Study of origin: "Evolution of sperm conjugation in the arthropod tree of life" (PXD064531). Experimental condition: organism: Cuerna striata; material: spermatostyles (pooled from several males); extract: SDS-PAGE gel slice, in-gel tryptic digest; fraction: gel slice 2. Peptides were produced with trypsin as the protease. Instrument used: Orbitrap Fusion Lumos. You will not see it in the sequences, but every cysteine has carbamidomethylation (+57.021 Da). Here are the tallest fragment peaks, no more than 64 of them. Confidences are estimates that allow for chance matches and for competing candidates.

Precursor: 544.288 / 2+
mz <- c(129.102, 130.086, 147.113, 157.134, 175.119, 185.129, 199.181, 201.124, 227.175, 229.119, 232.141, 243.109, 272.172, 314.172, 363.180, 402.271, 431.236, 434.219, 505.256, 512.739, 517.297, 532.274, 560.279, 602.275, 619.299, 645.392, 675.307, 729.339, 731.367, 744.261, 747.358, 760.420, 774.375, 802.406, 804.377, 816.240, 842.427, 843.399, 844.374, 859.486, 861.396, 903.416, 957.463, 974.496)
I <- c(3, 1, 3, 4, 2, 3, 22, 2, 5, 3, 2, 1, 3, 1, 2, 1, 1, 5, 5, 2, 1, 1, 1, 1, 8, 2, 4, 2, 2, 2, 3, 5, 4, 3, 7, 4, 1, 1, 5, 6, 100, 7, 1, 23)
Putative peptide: IIGGQNAAMGR, secure
Chemical formula: C44H78N16O14S
Matched intensity: 64%
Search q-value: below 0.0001
Residues whose order the peaks leave open: none
Peak labels: y(1) at 175.119; a(2) at 199.181; b(2) at 227.175; y(2) at 232.141; QN internal at 243.109; y(3) at 363.180; y(4) at 434.219; y(5) at 505.256; y(6)-NH3 at 602.275; y(6) at 619.299; y(7) at 747.358; y(8) at 804.377; y(9)-NH3 at 844.374; y(9) at 861.396; y(10)-NH3 at 957.463
Another precursor seems to contribute: IDVDKDGVVK [z=2] - y(1) at 147.113; b(2) at 229.119; y(4) at 402.271; y(5) at 517.297; y(6) at 645.392; y(7) at 760.420; b(8) at 842.427; y(8) at 859.486